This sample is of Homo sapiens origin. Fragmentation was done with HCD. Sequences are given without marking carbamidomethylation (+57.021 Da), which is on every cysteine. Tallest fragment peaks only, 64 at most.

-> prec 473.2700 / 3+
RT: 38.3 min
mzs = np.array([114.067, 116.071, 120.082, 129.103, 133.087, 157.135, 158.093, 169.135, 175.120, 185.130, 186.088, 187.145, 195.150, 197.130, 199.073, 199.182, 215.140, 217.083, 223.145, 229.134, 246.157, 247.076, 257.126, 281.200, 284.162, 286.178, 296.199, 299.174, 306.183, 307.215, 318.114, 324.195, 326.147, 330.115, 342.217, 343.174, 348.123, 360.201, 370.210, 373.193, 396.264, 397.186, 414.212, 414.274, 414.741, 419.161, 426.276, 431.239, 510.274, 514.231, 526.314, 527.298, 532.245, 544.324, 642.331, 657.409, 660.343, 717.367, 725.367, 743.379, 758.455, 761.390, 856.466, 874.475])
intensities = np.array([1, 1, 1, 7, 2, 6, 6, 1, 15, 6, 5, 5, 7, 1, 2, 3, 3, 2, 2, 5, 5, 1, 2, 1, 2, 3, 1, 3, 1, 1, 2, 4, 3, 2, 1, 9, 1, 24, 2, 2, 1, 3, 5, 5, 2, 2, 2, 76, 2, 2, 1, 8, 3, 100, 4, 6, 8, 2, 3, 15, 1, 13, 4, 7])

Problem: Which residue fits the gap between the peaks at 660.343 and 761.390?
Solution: The gap comes to 101.047. The residue that fits is threonine (T), residue mass 101.048.

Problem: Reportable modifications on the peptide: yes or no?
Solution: Negative.

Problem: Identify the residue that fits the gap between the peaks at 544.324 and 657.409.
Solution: Delta = 113.085; match: leucine or isoleucine (L/I) (residue mass 113.084).

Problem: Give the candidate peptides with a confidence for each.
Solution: KTLAMDTILANAR (high, 99%)

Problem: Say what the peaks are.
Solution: y1 = 175.12; y2 = 246.16; y3 = 360.20; y4 = 431.24; y5 = 544.32; y6 = 657.41; y7 = 758.46; b4 = 414.27; b6 = 660.34; b7 = 761.39; b8 = 874.48; y1-17 = 158.09; y3-17 = 343.17; y4-17 = 414.21; b4-18 = 396.26; b6-18 = 642.33; b7-18 = 743.38; b8-18 = 856.47; internal-LA-28 = 157.14; internal-LA = 185.13; internal-AN = 186.09; internal-TL-28 = 187.15; internal-TL-18 = 197.13; internal-DT-18 = 199.07; internal-TL = 215.14; internal-DT = 217.08; internal-MD = 247.08; internal-ANA = 257.13; internal-TLA = 286.18; internal-LAN = 299.17; internal-AMD = 318.11; internal-MDT-18 = 330.12; internal-MDT = 348.12; internal-LANA = 370.21; internal-AMDT = 419.16

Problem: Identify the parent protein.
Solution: Glucosamine-6-phosphate deaminase 1 (GNPDA1, P46926), residues 160 to 172.

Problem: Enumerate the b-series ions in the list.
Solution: b4, b6, b7 and b8.